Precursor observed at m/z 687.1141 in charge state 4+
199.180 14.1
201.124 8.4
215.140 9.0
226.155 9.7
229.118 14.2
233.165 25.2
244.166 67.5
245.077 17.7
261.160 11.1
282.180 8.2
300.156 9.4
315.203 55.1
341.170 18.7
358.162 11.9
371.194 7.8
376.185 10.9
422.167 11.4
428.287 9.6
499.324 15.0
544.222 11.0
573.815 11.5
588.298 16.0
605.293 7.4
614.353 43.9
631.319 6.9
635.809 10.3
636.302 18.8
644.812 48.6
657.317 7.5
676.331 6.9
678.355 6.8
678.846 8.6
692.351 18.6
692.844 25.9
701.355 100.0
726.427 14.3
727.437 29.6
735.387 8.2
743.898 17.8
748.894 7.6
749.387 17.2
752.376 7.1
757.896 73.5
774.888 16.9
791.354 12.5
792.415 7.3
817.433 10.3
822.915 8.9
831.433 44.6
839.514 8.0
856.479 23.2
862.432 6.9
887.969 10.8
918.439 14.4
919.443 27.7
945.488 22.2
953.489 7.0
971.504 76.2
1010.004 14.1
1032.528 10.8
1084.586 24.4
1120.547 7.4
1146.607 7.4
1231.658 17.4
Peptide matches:
1) KAFEEADKNSPAIIFIDELDAIAPK, probability 0.99
Calculated monoisotopic mass: 2744.4273 Da | Precursor mass error: +0.0 ppm | Bond coverage: 15 of 24 | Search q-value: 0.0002 | Source protein: vesicle-fusing ATPase (PSYICH_LOCUS3074, A0A9P0G9Y4) | Residues: 286-310 | Taxon: Psylliodes chrysocephalus | Measured neutral mass: 2744.427 Da | Stretches of unproven order: K1-E5, K8-A12, P24-K25
Assigned peaks: 244.166 (y2); 315.203 (y3); 428.287 (y4); 499.324 (y5); 614.353 (y6); 727.437 (y7); 856.479 (y8); 971.504 (y9); 1084.586 (y10); 1231.658 (y11); 605.293 (b5); 676.331 (b6); 791.354 (b7); 644.812 (b12++); 701.355 (b13++); 757.896 (b14++); 831.433 (b15++); 887.969 (b16++); 945.488 (b17++); 1010.004 (b18++); 226.155 (y2-H2O); 953.489 (y9-H2O); 635.809 (b12-H2O++); 636.302 (b12-NH3++); 692.351 (b13-H2O++); 692.844 (b13-NH3++); 748.894 (b14-H2O++); 749.387 (b14-NH3++); 822.915 (b15-NH3++); 201.124 (internal-ID-CO); 229.118 (internal-ID); 233.165 (internal-IF-CO); 245.077 (internal-DE); 261.160 (internal-IF); 282.180 (internal-PAI); 300.156 (internal-LDA); 358.162 (internal-IDE); 371.194 (internal-DAIA); 376.185 (internal-FID)

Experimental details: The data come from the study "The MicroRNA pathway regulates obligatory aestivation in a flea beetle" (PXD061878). Sampled organism(s): Psylliodes chrysocephalus. The sample: material: whole body, adult females (pool of 4). Proteins were proteolysed with trypsin. Measured on Q Exactive (HCD).